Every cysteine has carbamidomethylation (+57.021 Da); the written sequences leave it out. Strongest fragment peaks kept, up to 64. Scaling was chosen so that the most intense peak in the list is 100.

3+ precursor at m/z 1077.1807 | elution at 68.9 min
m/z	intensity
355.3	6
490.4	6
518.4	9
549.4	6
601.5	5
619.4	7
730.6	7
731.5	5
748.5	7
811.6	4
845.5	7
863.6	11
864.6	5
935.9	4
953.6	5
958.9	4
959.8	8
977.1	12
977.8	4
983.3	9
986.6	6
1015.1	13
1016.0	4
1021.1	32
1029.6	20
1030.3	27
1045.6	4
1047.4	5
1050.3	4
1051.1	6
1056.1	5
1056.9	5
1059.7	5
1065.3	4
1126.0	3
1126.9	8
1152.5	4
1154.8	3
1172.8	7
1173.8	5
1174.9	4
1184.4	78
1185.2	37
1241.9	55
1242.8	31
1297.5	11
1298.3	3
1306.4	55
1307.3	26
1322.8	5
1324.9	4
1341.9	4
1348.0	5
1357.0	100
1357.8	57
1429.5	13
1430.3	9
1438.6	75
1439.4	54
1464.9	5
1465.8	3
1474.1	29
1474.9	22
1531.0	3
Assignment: GILAYTEDPIVSTDIM(ox)GDSHSSIFDATETK (high)
Formula: C139H217N33O53S | Calculated monoisotopic mass: 3228.5020 Da | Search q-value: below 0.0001 | Organism: Cutibacterium granulosum
Fragment assignments: 355.3 is b4, 518.4 is b5, 549.4 is y5, 619.4 is b6, 748.5 is b7, 811.6 is y7, 845.5 is b8-H2O, 863.6 is b8, 864.6 is b8 isotope, 977.1 is y18-H2O^2+ or y27-H2O^3+, 1029.6 is y19^2+, 1045.6 is a10, 1172.8 is b11, 1173.8 is b11 isotope, 1184.4 is y22^2+, 1241.9 is y23^2+, 1297.5 is y24-H2O^2+ or y24-NH3^2+, 1306.4 is y24^2+, 1322.8 is y12, 1357.0 is y25^2+, 1429.5 is y26-H2O^2+ or y26-NH3^2+, 1438.6 is y26^2+, 1474.1 is y27^2+

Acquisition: Organism(s): Cutibacterium granulosum DSM 20700. The proteins underwent trypsin digestion. MS/MS on Orbitrap Fusion Lumos, fragmentation by CID. Fragment tolerance: 0.5 m/z.